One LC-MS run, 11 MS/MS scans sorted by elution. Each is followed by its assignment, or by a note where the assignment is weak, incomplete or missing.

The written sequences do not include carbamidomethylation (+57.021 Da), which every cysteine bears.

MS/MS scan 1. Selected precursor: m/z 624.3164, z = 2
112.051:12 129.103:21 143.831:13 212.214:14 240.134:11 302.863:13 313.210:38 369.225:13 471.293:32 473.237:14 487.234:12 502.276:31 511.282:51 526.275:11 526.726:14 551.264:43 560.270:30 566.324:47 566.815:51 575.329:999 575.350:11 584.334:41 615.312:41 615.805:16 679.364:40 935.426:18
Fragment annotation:
* 471.293 = y4
* 935.426 = y8
* 313.210 = b2 +RR
* 487.234 = b8++
* 551.264 = b9++ +Q
* 129.103 = y1-H2O
* 679.364 = b6-H3PO4
* 502.276 = b9-H3PO4++
* 575.329 = precursor-H3PO4++
* 615.312 = precursor-H2O++
* 615.805 = precursor-NH3++
Best candidate: RRPEAS(ph)PVQK
Posterior probability: 0.90
Runners-up: none in contention
Molecular formula: C49H87N18O18P

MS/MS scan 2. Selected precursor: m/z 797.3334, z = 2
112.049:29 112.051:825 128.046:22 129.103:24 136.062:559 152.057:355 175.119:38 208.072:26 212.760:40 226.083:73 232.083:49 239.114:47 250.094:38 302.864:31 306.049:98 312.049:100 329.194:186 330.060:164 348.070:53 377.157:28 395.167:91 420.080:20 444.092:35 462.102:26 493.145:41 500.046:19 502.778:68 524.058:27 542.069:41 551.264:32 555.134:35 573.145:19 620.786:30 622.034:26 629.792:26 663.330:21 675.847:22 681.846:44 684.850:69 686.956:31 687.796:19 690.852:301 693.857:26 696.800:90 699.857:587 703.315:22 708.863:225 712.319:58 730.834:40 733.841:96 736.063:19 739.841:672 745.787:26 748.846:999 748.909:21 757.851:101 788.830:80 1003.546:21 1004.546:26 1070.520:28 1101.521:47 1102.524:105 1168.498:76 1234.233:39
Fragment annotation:
* 175.119 = y1 +R
* 329.194 = y3 +PG
* 1101.521 = y10
* 551.264 = y10++
* 493.145 = b4
* 1003.546 = y10-H3PO4
* 395.167 = b4-H3PO4
* 1004.546 = y10-H3PO4 isotope
Best candidate: T(ph)HSSPPRAPSS(ph)PGR
Posterior probability: 0.25
Runners-up: THSS(ph)PPRAPSS(ph)PGR (confidence 0.15); THS(ph)SPPRAPSS(ph)PGR (confidence 0.10); T(ph)HSSPPRAPS(ph)SPGR (confidence 0.05); another sequence or form (confidence 0.45)
These differ only in where the modification sits.

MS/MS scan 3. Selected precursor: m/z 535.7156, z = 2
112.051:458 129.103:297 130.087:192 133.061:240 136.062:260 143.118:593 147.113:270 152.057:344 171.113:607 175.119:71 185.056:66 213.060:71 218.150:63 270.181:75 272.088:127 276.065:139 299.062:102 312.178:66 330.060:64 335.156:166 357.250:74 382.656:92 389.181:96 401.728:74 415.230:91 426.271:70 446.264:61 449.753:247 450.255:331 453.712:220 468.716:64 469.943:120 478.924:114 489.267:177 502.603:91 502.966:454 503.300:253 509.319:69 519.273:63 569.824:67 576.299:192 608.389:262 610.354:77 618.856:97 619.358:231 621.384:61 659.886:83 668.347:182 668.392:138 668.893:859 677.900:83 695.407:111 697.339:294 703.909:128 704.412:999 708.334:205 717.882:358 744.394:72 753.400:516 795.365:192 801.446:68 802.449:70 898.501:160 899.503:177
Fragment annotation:
* 147.113 = y1 +K
* 357.250 = y3 +PL
* 708.334 = y6 +PSS(ph)
* 795.365 = y7 +S
* 276.065 = b2 +DC
* 129.103 = y1-H2O
* 130.087 = y1-NH3
* 426.271 = y4-H3PO4
* 610.354 = y6-H3PO4
* 389.181 = y7-H2O++
Best candidate: DCSPSS(ph)PLK
Posterior probability: 0.75
Runners-up: DCSPS(ph)SPLK (confidence 0.10)
These differ only in where the modification sits.

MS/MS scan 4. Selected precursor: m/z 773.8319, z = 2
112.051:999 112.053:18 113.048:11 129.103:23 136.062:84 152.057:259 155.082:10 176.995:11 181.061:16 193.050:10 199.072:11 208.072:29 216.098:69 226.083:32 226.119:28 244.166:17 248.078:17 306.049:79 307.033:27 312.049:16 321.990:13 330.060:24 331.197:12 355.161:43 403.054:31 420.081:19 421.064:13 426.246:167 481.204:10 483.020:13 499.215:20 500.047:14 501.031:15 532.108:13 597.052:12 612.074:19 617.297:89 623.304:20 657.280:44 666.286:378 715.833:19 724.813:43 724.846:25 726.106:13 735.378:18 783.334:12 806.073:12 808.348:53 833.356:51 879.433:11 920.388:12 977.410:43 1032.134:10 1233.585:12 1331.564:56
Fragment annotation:
* 426.246 = y4
* 833.356 = y7 +PET(ph)
* 920.388 = y8 +S
* 977.410 = y9 +G
* 1331.564 = y13
* 666.286 = y13++
* 216.098 = b2 +SQ
* 735.378 = y7-H3PO4
* 879.433 = y9-H3PO4
* 1233.585 = y13-H3PO4
* 617.297 = y13-H3PO4++
* 657.280 = y13-H2O++
* 199.072 = b2-NH3
* 724.846 = precursor-H3PO4++
* 226.119 = internal PGA
* 355.161 = internal PGAE
* 499.215 = internal PGAEGS
Best candidate: SQPGAEGSPET(ph)PPGR
Posterior probability: 0.80
Runners-up: SQPGEAGSPET(ph)PPGR (confidence 0.05)
The order of two neighbouring residues is in doubt.

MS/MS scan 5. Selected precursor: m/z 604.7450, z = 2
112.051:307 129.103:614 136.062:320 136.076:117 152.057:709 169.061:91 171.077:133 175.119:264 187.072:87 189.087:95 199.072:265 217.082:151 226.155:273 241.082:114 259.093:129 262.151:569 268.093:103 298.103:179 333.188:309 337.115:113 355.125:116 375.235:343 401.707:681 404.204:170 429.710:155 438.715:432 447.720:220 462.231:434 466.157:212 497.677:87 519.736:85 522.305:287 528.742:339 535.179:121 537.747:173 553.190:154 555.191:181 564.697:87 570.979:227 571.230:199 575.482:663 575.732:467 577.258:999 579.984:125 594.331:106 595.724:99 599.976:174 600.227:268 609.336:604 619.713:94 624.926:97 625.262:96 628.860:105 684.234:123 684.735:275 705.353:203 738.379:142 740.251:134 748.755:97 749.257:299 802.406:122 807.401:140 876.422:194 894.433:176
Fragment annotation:
* 175.119 = y1 +R
* 262.151 = y2 +S
* 375.235 = y3 +I
* 522.305 = y4 +F
* 609.336 = y5 +S
* 738.379 = y6 +E
* 217.082 = b2 +ES
* 807.401 = y7-H3PO4
* 404.204 = y7-H3PO4++
* 894.433 = y8-H3PO4
* 447.720 = y8-H3PO4++
* 199.072 = b2-H2O
* 189.087 = a2
Best candidate: ESSS(ph)ESFISR
Posterior probability: 0.98
Runners-up: none in contention
Molecular formula: C46H74N13O23P

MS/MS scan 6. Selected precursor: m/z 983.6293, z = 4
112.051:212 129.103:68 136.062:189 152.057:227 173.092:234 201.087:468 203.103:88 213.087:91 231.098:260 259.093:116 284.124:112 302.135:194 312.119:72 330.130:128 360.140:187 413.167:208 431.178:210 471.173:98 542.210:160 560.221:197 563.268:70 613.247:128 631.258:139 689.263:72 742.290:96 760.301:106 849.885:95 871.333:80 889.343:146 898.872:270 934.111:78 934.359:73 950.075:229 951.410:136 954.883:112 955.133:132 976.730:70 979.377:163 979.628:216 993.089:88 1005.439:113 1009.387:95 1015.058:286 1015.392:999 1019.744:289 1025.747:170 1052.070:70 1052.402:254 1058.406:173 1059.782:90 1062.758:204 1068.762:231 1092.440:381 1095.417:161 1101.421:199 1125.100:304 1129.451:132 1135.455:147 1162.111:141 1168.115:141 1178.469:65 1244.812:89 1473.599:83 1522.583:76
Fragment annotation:
* 563.268 = y5
* 1005.439 = y9
* 1129.451 = y19++
* 1015.058 = y26+++
* 201.087 = b2 +AE
* 302.135 = b3 +T
* 431.178 = b4 +E
* 560.221 = b5 +E
* 631.258 = b6 +A
* 760.301 = b7 +E
* 889.343 = b8 +E
* 129.103 = y1-H2O
* 1052.402 = y18-NH3++
* 284.124 = b3-H2O
* 413.167 = b4-H2O
* 542.210 = b5-H2O
* 613.247 = b6-H2O
* 742.290 = b7-H2O
* 871.333 = b8-H2O
* 173.092 = a2
* 979.377 = precursor-NH3++++
* 312.119 = internal EEA-H2O
* 330.130 = internal EEA
* 360.140 = internal ETE
* 471.173 = internal PEED
* 979.628 = precursor-NH3++++ isotope
* 1015.392 = y26+++ isotope
Best candidate: AETEEAEEPEEDGEEHVCVSAS(ph)KHS(ph)PTEDEESAK
Posterior probability: 0.45
Runners-up: AETEEAEEPEEDGEEHVCVS(ph)ASKHS(ph)PTEDEESAK (confidence 0.30); AETEEAEEPEEDGEEHVCVS(ph)AS(ph)KHSPTEDEESAK (confidence 0.10); another sequence or form (confidence 0.15)
These differ only in where the modification sits.

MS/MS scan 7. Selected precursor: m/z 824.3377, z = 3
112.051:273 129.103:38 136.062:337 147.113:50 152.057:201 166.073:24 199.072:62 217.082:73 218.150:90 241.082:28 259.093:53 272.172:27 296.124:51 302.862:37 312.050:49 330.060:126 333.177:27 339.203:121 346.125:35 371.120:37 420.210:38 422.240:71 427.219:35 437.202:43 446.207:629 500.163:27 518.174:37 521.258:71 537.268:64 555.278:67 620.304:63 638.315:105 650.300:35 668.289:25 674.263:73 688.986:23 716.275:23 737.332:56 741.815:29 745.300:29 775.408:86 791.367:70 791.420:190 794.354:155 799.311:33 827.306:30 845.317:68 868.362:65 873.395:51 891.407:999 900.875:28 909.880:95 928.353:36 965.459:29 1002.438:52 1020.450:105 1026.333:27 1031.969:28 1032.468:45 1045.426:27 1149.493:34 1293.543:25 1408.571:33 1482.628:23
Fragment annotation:
* 147.113 = y1 +K
* 218.150 = y2 +A
* 333.177 = y3 +D
* 420.210 = y4 +S
* 521.258 = y5 +T
* 650.300 = y6 +E
* 737.332 = y7 +S
* 794.354 = y8 +G
* 891.407 = y9 +P
* 446.207 = y9++
* 1020.450 = y10 +E
* 1149.493 = y11 +E
* 1293.543 = y13 +GS
* 1408.571 = y14 +D
* 868.362 = y17++ +PTE
* 217.082 = b2 +ES
* 427.219 = b4 +PL
* 555.278 = b5 +Q
* 129.103 = y1-H2O
* 873.395 = y9-H2O
* 437.202 = y9-H2O++
* 1002.438 = y10-H2O
* 909.880 = y18-H3PO4++
* 199.072 = b2-H2O
* 296.124 = b3-H2O
* 537.268 = b5-H2O
* 638.315 = b6-H3PO4
* 965.459 = b9-H3PO4
* 1045.426 = b9-H2O
* 1482.628 = b14-H3PO4
* 241.082 = internal EE-H2O
* 259.093 = internal EE
* 339.203 = internal PLQ
* 346.125 = internal TED
Best candidate: ESPLQT(ph)PTEDGSEEPGSETSDAK
Posterior probability: 0.99
Runners-up: none in contention
Molecular formula: C96H152N25O49P

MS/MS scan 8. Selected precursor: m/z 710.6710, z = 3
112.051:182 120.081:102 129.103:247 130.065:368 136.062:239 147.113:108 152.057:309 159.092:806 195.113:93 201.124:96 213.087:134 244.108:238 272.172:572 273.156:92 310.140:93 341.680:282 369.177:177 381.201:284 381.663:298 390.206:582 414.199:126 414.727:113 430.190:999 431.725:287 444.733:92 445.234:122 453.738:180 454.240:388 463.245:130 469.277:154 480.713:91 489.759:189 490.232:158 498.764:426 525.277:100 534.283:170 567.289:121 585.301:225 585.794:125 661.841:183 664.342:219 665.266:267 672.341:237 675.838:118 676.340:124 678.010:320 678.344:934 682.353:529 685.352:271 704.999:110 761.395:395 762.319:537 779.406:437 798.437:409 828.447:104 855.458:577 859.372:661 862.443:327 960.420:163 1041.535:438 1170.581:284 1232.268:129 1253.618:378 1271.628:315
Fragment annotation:
* 272.172 = y2 +PR
* 665.266 = y5 +PES(ph)
* 762.319 = y6 +P
* 381.663 = y6++
* 859.372 = y7 +P
* 430.190 = y7++
* 960.420 = y8 +T
* 480.713 = y8++
* 273.156 = b3 +KGS
* 469.277 = b5 +PV
* 685.352 = b7 +SE
* 798.437 = b8 +I
* 855.458 = b9 +G
* 1041.535 = b10 +W
* 1170.581 = b11 +E
* 585.794 = b11++
* 1271.628 = b12 +T
* 567.289 = y5-H3PO4
* 664.342 = y6-H3PO4
* 761.395 = y7-H3PO4
* 381.201 = y7-H3PO4++
* 862.443 = y8-H3PO4
* 431.725 = y8-H3PO4++
* 1253.618 = b12-H2O
* 675.838 = b13-H2O++
* 678.010 = precursor-H3PO4+++
* 704.999 = precursor-NH3+++
* 195.113 = internal PP
* 244.108 = internal GW
* 159.092 = imm(W)
* 676.340 = b13-H2O++ isotope
Best candidate: KGSPVSEIGWETPPPES(ph)PR
Posterior probability: 0.99
Runners-up: none in contention
Molecular formula: C91H141N24O33P

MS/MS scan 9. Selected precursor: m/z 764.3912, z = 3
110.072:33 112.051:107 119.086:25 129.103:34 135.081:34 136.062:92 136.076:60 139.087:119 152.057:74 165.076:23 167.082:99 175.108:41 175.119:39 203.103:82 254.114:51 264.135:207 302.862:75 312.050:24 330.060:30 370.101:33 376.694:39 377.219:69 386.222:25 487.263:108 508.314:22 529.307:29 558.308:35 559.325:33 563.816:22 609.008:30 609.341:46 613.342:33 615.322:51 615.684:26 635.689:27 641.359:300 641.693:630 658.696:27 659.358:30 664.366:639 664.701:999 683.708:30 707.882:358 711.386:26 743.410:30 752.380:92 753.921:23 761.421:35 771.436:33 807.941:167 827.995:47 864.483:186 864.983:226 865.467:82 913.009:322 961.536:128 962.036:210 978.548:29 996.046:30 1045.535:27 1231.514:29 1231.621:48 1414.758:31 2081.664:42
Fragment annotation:
* 175.119 = y1 +R
* 487.263 = y5
* 615.322 = y6 +Q
* 752.380 = y7 +H
* 376.694 = y7++
* 865.467 = y8 +I
* 978.548 = y9 +L
* 558.308 = y10++ +H
* 659.358 = y12++ +TT
* 1414.758 = y13 +P
* 707.882 = y13++
* 807.941 = y15++ +SI
* 864.483 = y16++ +L
* 913.009 = y17++ +P
* 961.536 = y18++ +P
* 641.359 = y18+++
* 203.103 = b2 +TT
* 370.101 = b3 +S(ph)
* 996.046 = y19-H3PO4++
* 175.108 = a2
* 508.314 = internal PPLSI
* 110.072 = imm(H)
* 641.693 = y18+++ isotope
* 864.983 = y16++ isotope
* 962.036 = y18++ isotope
Best candidate: TTS(ph)PPLSIPTTHLIHQPAGSR
Posterior probability: 0.99
Runners-up: none in contention
Molecular formula: C97H160N29O33P

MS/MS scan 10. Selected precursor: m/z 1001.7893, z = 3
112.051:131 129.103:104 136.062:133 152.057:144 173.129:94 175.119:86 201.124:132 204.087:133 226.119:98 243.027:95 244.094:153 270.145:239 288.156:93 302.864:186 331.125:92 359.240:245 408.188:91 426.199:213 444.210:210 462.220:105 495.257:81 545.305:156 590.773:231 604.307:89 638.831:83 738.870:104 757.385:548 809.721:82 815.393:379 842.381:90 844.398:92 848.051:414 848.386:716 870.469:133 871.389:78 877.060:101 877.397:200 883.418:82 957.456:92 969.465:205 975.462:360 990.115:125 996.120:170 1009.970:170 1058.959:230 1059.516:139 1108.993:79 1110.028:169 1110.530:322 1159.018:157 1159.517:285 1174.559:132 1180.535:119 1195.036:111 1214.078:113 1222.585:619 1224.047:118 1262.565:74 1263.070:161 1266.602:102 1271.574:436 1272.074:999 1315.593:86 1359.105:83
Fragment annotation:
* 175.119 = y1 +R
* 359.240 = y3 +LA
* 545.305 = y5 +AD
* 757.385 = y7 +PD
* 870.469 = y8 +L
* 638.831 = y11++ +YDK
* 738.870 = y13++ +AE
* 883.418 = y16++ +SSD
* 975.462 = y18++ +PS
* 1058.959 = y19++ +S(ph)
* 1159.018 = y21++ +TV
* 1271.574 = y24++ +PGA
* 201.124 = b2 +LS
* 288.156 = b3 +S
* 462.220 = b5 +SS
* 1009.970 = y19-H3PO4++
* 1110.028 = y21-H3PO4++
* 1222.585 = y24-H3PO4++
* 1262.565 = y24-H2O++
* 1263.070 = y24-NH3++
* 270.145 = b3-H2O
* 444.210 = b5-H2O
* 173.129 = a2
* 996.120 = precursor-NH3+++
* 226.119 = internal PGA
* 1110.530 = y21-H3PO4++ isotope
* 1159.517 = y21++ isotope
* 1272.074 = y24++ isotope
Best candidate: LSSSSPGATVS(ph)PSSSDAEYDKLPDADLAR
Posterior probability: 0.98
Runners-up: none in contention
Molecular formula: C122H196N33O53P

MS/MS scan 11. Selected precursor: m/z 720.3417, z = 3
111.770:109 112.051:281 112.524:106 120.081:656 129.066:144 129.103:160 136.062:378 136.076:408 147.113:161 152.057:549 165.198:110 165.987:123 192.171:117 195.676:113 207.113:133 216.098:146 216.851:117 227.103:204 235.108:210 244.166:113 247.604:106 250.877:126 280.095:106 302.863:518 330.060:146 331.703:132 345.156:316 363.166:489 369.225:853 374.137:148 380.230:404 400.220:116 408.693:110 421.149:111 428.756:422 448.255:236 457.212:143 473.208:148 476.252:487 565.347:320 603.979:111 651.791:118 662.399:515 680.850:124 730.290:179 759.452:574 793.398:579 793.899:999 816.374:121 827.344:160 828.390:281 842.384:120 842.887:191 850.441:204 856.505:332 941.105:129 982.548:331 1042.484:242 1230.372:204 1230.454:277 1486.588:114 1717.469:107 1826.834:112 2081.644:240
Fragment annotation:
* 369.225 = y3 +PPR
* 565.347 = y5 +PV
* 662.399 = y6 +P
* 331.703 = y6++
* 759.452 = y7 +P
* 380.230 = y7++
* 856.505 = y8 +P
* 428.756 = y8++
* 842.384 = y15++
* 235.108 = b2 +FS
* 363.166 = b3 +Q
* 476.252 = b4 +L
* 982.548 = y10-H3PO4
* 793.398 = y15-H3PO4++
* 345.156 = b3-H2O
* 207.113 = a2
* 448.255 = a4
* 216.098 = internal SQ
* 227.103 = internal PE
* 457.212 = internal PEMV
* 120.081 = imm(F)
* 793.899 = y15-H3PO4++ isotope
* 842.887 = y15++ isotope
Best candidate: FSQLPEMVM(ox)GS(ph)PPPPVPPR
Posterior probability: 0.75
Runners-up: FSQLPEM(ox)VMGS(ph)PPPPVPPR (confidence 0.25)
These differ only in where the modification sits.

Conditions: The biological material was derived from Homo sapiens. Proteins were cut into peptides with trypsin. MS2 spectra: HCD, acquired on Q Exactive HF.